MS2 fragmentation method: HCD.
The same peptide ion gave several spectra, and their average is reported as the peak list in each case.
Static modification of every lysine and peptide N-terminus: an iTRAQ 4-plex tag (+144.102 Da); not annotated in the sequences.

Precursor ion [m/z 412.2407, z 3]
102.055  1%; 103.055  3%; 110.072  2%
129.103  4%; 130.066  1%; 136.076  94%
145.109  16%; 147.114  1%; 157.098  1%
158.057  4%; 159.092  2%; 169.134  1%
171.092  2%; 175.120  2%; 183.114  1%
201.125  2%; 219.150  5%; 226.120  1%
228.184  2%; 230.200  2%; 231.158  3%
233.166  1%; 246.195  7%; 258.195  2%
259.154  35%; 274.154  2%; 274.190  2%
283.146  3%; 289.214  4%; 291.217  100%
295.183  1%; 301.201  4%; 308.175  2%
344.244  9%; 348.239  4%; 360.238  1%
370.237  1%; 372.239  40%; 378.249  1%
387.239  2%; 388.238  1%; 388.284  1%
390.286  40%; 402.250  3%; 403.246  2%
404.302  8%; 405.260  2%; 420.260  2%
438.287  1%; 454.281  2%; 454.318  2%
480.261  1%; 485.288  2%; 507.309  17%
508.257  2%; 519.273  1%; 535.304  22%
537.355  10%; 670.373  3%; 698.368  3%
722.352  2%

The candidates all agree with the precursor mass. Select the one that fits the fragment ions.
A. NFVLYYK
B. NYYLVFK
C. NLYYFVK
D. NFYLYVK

Chosen: C (NLYYFVK).

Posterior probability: 0.99
Peak labels: 136.076 (immonium Y); 145.109 (intact tag); 231.158 (a1); 259.154 (b1); 274.190 (y1-NH3); 291.217 (y1); 344.244 (a2); 372.239 (b2); 390.286 (y2); 507.309 (a3); 535.304 (b3); 537.355 (y3); 670.373 (a4); 698.368 (b4)